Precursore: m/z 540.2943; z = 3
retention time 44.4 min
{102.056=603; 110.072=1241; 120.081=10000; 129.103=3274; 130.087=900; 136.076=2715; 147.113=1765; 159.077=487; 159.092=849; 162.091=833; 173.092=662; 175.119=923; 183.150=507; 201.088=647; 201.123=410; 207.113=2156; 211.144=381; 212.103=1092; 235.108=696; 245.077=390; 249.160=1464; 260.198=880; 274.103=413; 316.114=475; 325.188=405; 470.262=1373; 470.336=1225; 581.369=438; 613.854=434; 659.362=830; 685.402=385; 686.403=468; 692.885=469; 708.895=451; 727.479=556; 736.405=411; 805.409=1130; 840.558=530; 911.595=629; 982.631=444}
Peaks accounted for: 147.113: y1, 260.198: y2, 470.336: y4, 727.479: y6, 840.558: y7, 911.595: y8, 982.631: y9, 613.854: y11(2+), 692.885: y13(2+), 736.405: y14(2+), 235.108: b2, 129.103: y1-H2O, 130.087: y1-NH3, 581.369: y5-H2O, 207.113: a2, 159.077: SA internal, 173.092: EA-CO internal, 183.150: PI-CO internal, 201.088: EA internal, 211.144: PI internal, 245.077: DE internal, 274.103: SAD internal, 316.114: ADE internal, 102.056: immonium E, 120.081: immonium F
Hits:
1. FSSADEAALKEPIIK 0.99
Mods: none
Calculated monoisotopic mass: 1617.8614 Da
Explained intensity: 67%
Bond coverage: 10 of 14
Source protein: Methylcrotonoyl-CoA carboxylase beta chain, mitochondrial (MCCC2, Q9HCC0)
Location: 497-511
Observed mass: 1617.861 Da
Residues the ladder does not order: S3-A4, D5-E6, K10-E11, P12-I13

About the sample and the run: The specimen is from Homo sapiens. Conditions of this sample: material: liver tissue; method: LC-MS/MS, Q Exactive HF. The technique used to fragment the peptides was HCD.